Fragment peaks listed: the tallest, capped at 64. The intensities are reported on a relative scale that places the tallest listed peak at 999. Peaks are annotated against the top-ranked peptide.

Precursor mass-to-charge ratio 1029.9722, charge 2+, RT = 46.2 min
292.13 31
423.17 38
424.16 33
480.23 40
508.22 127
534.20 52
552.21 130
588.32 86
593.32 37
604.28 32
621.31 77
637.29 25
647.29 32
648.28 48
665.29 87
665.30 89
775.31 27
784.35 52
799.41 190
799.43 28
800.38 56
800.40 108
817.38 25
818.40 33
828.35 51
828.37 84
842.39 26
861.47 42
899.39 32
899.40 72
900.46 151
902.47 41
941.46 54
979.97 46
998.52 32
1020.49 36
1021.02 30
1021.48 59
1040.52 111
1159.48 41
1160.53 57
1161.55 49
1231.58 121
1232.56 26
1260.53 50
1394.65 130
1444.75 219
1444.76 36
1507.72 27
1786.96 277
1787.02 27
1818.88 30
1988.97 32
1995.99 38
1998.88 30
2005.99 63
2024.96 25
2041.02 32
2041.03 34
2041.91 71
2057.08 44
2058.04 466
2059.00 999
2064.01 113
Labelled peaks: 588.32 (y5+), 799.41 (y7+), 900.46 (y8+), 1231.58 (y11+), 1394.65 (y12+), 1507.72 (y13+), 818.40 (y14++), 424.16 (b3+), 552.21 (b4+), 665.30 (b5+), 828.35 (b6+), 899.40 (b7+), 1159.48 (b9+), 1260.53 (b10+), 534.20 (b4-H2O+), 647.29 (b5-H2O+), 648.28 (b5-NH3+), 423.17 (int(MYQ))
Ranking:
  EMYQIYAEMTPNPNVMK | firm, 99%
Modified residues: none; Theoretical neutral mass: 2057.9261 Da; Neutral mass: 2057.930 Da; Order taken from the database: E1-Y3, E8-M9, P11-N12, P13-K17

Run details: Biological source: Chryseobacterium nematophagum. Sample details: material: culture supernatant (secreted proteins); genotype: wild type; time: overnight culture; extract: TCA precipitation. The digest was prepared with trypsin. The instrument in this experiment was timsTOF HT.